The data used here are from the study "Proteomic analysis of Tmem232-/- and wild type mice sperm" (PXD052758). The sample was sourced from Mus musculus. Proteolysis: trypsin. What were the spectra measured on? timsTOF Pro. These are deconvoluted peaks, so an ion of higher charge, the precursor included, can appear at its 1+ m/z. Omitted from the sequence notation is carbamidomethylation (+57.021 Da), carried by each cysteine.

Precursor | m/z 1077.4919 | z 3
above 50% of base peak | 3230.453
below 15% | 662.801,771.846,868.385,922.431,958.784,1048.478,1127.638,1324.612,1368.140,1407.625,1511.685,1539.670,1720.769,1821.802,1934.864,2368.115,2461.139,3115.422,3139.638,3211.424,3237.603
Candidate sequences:
#1 DGWHSWPIAHHWPQGPSTVDAAFSWDDK	60%
#2 anything else	40%
Identified fragments: 662.801 b11²⁺; 868.385 y7; 1324.612 b11; 1368.140 y24²⁺; 1720.769 y16; 3115.422 y27; 3230.453 precursor